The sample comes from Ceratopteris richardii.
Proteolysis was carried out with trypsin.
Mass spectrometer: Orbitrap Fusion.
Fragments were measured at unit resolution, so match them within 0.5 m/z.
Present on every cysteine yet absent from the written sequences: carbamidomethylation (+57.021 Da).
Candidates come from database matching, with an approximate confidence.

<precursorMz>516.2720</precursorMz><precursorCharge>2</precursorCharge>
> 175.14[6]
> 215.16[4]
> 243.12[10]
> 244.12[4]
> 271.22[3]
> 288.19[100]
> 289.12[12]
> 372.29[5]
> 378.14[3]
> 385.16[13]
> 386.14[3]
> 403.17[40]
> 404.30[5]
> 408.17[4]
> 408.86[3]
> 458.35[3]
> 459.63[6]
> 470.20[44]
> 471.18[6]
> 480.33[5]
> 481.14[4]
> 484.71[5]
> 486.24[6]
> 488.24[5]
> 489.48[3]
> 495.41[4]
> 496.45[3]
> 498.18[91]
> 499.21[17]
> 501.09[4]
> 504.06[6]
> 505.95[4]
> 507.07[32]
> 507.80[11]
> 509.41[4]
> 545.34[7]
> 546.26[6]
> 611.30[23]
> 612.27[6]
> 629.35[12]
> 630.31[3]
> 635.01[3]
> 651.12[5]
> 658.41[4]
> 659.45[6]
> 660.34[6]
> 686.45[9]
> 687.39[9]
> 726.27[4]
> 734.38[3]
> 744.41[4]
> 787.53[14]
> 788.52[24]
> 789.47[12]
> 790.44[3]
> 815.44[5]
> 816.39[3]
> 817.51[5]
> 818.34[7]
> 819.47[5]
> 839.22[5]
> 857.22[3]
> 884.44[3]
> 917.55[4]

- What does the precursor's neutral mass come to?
  Evaluating 2 × (m/z − 1.00728) gives 1030.529 Da.

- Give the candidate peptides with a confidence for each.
  1. ESEGILDLR, probability 0.99

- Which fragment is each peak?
  175.14 (y1+) | 271.22 (y2-NH3+) | 288.19 (y2+) | 385.16 (b4-H2O+) | 386.14 (b4-H2O+ iso1) | 403.17 (b4+ or y3+) | 488.24 (a5+) | 498.18 (b5-H2O+) | 499.21 (b5-H2O+ iso1) | 507.07 (p-H2O++) | 611.30 (b6-H2O+) | 612.27 (b6-H2O+ iso1) | 629.35 (b6+ or y5+) | 686.45 (y6+) | 726.27 (b7-H2O+) | 744.41 (b7+) | 815.44 (y7+) | 816.39 (y7+ iso1) | 884.44 (y8-H2O+)

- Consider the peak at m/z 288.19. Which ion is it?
  The signal at m/z 288.19 corresponds to y2+, namely the last 2 residues (LR), charge 1+.